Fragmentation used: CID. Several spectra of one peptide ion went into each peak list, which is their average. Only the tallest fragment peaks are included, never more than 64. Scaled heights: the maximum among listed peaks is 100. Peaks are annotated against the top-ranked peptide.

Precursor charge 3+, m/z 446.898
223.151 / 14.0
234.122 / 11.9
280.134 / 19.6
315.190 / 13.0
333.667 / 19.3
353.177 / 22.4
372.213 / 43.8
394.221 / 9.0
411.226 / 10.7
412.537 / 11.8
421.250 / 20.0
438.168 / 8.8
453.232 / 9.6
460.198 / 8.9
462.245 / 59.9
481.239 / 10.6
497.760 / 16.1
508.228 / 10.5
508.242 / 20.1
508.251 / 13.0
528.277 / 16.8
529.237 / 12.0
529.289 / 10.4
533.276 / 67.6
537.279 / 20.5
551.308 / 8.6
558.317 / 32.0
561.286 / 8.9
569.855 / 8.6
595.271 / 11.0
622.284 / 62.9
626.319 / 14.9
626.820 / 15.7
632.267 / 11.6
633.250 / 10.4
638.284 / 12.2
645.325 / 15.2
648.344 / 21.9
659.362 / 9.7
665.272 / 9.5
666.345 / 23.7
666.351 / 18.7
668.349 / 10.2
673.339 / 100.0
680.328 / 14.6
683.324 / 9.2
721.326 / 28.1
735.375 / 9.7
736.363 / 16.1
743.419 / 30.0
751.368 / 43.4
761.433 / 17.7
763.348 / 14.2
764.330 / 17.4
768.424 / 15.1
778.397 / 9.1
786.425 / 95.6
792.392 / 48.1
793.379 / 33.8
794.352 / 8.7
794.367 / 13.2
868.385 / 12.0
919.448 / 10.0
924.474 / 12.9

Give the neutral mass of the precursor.
The neutral mass is 1337.672 Da, from (m/z − 1.00728) × 3.

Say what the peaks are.
m/z 280.13: int. AAH
m/z 333.67: b6^2
m/z 372.21: y4
m/z 453.23: y9-H2O^2
m/z 462.25: y9^2
m/z 497.76: y10^2
m/z 533.28: y11^2
m/z 558.32: y6
m/z 626.32: y12^2
m/z 626.82: y12^2 iso1
m/z 673.34: y7
m/z 763.35: b7-H2O
m/z 768.42: y8-H2O
m/z 786.43: y8
m/z 868.39: b8

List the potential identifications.
SWAAHIDSVGPAK
Probability: 99%

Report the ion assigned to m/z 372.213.
The peak at m/z 372.213 is assigned to y4, which represents the last 4 residues (GPAK), charge 1+.